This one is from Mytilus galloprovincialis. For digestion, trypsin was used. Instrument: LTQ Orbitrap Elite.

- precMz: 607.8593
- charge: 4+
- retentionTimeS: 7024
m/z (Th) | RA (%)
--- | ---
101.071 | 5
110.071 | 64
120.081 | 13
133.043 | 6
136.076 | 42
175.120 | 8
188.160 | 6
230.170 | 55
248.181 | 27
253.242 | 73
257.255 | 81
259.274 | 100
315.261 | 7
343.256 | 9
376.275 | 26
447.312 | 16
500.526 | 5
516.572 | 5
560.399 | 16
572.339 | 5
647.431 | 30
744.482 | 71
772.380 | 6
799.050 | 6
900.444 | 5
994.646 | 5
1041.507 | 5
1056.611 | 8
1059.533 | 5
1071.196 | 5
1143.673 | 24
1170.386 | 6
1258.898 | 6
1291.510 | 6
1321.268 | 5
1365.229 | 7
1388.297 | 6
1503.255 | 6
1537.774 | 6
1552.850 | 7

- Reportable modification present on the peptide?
  Yes, it is modified: a TMT 6/10/11-plex tag on the N-terminus, a TMT 6/10/11-plex tag on K2 and a TMT 6/10/11-plex tag on K15.

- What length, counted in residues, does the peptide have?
  Residues: 15.

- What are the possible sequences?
  (tmt)-LK(tmt)QEADHYQLPSLAK(tmt) - 99%

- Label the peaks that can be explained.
  Q immonium (101.07), H immonium (110.07), Y immonium (136.08), cleaved tag (230.17), a1 (315.26), b1 (343.26), y1 (376.28), y2 (447.31), y3 (560.40), b6++ (572.34), y4 (647.43), y5 (744.48), b6 (1143.67)

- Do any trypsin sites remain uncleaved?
  1 (after K2).

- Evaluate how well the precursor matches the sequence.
  With a calculated m/z of 607.8596, the error comes to -0.5 ppm.

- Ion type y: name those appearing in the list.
  y1, y2, y3, y4 and y5.